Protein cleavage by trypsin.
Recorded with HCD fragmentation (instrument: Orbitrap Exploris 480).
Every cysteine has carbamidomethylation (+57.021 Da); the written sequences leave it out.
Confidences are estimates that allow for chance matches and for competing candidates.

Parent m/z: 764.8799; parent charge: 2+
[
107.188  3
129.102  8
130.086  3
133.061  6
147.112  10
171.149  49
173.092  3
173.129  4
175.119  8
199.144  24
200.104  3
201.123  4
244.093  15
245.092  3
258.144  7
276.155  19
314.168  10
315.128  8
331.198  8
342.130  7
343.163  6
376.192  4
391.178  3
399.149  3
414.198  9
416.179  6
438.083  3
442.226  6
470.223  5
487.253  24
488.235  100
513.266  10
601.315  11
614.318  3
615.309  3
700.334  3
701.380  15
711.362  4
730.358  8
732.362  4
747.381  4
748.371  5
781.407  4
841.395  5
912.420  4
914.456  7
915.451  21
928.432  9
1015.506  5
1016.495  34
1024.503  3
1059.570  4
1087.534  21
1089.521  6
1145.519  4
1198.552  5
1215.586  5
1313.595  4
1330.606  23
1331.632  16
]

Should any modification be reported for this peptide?
Yes, specifically deamidation on N12.

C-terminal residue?
K, lysine.

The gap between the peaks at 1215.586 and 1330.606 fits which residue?
A residue mass of 115.027, that of aspartate (D), matches the observed gap of 115.020.

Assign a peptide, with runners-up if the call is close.
VVDQATGQEIPN[Deamidated]EK
ID confidence: 99%
Also possible: none

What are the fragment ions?
y1 = 147.112; y2 = 276.155; y3 = 391.178; y4 = 488.235; y5 = 601.315; y6 = 730.358; y8 = 915.451; y9 = 1016.495; y10 = 1087.534; y11 = 1215.586; y12 = 1330.606; b2 = 199.144; b3 = 314.168; b4 = 442.226; b5 = 513.266; b6 = 614.318; b9 = 928.432; y1-H2O = 129.102; y1-NH3 = 130.086; y2-H2O = 258.144; y4-H2O = 470.223; y7-NH3 = 841.395; y11-NH3 = 1198.552; y12-NH3 = 1313.595; b10-NH3 = 1024.503; a2 = 171.149; int AT = 173.092; int QA = 200.104; int DQ = 244.093; int DQA = 315.128; int PN[Deamidated]E = 342.130; int VDQA = 414.198; int DQAT = 416.179

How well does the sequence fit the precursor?
Error in ppm: +2.3 (calculated m/z 764.8781).

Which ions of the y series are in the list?
y1, y2, y3, y4, y5, y6, y8, y9, y10, y11 and y12.

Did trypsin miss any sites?
None.

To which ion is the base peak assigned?
At m/z 488.235 the ion is y4, which denotes the last 4 residues (PNEK), charge 1+.